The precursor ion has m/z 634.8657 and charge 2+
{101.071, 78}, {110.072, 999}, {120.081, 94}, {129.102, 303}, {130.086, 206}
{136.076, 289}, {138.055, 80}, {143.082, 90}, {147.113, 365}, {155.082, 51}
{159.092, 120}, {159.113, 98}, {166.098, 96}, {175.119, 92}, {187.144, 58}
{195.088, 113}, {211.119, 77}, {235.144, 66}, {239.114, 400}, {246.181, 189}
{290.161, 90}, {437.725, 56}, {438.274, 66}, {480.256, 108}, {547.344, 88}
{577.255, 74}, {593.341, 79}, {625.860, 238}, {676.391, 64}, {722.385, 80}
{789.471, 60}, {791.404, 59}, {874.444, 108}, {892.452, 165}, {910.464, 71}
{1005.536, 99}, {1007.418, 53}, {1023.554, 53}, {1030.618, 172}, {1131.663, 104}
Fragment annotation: 147.113 (y1), 246.181 (y2), 547.344 (y5), 676.391 (y6), 789.471 (y7), 1030.618 (y9), 1131.663 (y10), 239.114 (b2), 480.256 (b4), 593.341 (b5), 722.385 (b6), 910.464 (b8), 1023.554 (b9), 129.102 (y1-18), 130.086 (y1-17), 791.404 (b7-18), 892.452 (b8-18), 1005.536 (b9-18), 211.119 (a2), 625.860 (p-18(2+)), 101.071 (immonium Q), 110.072 (immonium H)
Shortlist:
* HTLQIESTLVK, probability 99%
Modifications: none; Calculated monoisotopic mass: 1267.7136 Da; Share of listed intensity explained: 71%; Protein: Transcription initiation factor TFIID subunit 2 (Taf2, Q24325); Position in protein: 581-591; Precursor neutral mass: 1267.717 Da; Residues whose order the peaks leave open: L3-Q4, S7-T8

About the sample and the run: The sample analysed here came from Drosophila melanogaster. Digest: trypsin. Mass spectrometer: Q Exactive. Fragmentation method: HCD.